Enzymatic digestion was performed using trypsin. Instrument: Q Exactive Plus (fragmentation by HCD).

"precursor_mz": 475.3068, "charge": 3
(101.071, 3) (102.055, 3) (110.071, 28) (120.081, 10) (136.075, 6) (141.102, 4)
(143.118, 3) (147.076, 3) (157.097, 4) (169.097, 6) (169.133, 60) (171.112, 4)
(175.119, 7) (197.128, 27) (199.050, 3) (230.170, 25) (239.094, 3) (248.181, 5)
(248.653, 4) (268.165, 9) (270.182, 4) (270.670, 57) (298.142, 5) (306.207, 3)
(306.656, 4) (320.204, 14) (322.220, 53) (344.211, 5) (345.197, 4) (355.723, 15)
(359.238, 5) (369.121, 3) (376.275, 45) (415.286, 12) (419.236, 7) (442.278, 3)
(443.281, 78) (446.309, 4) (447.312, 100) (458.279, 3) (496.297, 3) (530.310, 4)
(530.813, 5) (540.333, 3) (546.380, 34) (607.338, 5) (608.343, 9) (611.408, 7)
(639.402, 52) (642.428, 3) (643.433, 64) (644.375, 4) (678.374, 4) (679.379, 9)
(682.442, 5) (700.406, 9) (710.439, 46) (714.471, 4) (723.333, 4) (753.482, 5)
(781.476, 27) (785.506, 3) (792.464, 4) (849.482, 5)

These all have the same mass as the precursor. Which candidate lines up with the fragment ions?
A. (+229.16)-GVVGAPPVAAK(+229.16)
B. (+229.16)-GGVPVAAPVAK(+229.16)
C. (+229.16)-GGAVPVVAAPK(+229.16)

B, sequence (+229.16)-GGVPVAAPVAK(+229.16).

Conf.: firm, 99%
Peak labels:
internal AP-CO: 141.10
internal VA-CO: 143.12
internal GV: 157.10
internal AP: 169.10
internal VP-CO: 169.13
internal VA: 171.11
internal VP: 197.13
whole tag: 230.17
internal PVA: 268.17
y4++: 322.22
b2+: 344.21
y1+: 376.28
a3+: 415.29
b3+: 443.28
y2+: 447.31
b4+: 540.33
y3+: 546.38
a5+: 611.41
b5+: 639.40
y4+: 643.43
a6+: 682.44
b6+: 710.44
y5+: 714.47
a7+: 753.48
b7+: 781.48
y6+: 785.51